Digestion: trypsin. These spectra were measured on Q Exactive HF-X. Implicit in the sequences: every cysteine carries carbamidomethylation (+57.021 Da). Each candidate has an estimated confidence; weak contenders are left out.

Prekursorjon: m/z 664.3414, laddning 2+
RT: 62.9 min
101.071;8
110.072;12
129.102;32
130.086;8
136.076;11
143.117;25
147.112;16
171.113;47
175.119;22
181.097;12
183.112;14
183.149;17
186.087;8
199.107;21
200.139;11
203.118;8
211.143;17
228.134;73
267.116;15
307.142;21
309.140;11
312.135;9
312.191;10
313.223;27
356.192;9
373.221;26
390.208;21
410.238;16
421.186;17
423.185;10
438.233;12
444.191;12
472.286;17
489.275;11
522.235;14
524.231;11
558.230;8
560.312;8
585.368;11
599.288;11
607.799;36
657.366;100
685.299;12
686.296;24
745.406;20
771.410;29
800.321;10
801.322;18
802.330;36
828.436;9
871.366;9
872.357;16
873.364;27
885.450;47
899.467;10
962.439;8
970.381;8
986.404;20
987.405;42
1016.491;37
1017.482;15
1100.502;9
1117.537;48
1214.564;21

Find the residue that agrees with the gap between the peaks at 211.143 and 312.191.
The separation is 101.048, consistent with threonine (T) at residue mass 101.048.

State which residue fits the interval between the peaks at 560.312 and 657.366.
Gap of 97.054 observed, consistent with residue mass 97.053 for proline (P).

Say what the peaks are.
y1 (175.119); y3 (390.208); y4 (489.275); y5 (560.312); y6 (657.366); y7 (771.410); y8 (885.450); y9 (1016.491); y10 (1117.537); y11²⁺ (607.799); b2 (211.143); b3 (312.191); y10-NH3 (1100.502); y11-NH3²⁺ (599.288); a2 (183.149); PTMN internal (444.191); PTMNN internal (558.230)

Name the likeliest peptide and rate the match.
IPTMNNPAVTNR
Estimated probability: 0.99